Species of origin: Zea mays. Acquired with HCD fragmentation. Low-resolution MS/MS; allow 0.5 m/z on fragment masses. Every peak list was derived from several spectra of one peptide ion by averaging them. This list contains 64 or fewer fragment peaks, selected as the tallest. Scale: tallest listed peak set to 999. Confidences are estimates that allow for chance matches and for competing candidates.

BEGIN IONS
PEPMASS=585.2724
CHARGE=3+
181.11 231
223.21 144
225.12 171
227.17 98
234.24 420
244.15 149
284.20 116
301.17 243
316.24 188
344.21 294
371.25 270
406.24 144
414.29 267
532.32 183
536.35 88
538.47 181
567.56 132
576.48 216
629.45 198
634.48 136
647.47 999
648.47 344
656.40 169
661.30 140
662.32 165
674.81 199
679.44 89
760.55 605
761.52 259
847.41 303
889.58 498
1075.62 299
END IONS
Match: QNYSGEGEELIYHSK - 0.99
Mods: none | Formula: C76H112N20O28 | Explained intensity: 69% | Bond coverage: 7 of 14 | Order not shown by the fragments: Q1-Y3, S4-E6, G7-E8, I11-Y12, S14-K15
Fragment assignments: y5 at 647.47 | y6 at 760.55 | y7 at 889.58 | y2 at 234.24 | y5+i at 648.47 | b8-H2O at 847.41 | y9 at 1075.62 | y3 at 371.25 | y6+i at 761.52 | y12²⁺ at 674.81 | y5-H2O at 629.45 | b5-H2O at 532.32 | y9²⁺ at 538.47 | b2-H2O at 225.12 | b6-NH3 at 662.32 | b3 at 406.24 | b6-H2O at 661.30 | b6 at 679.44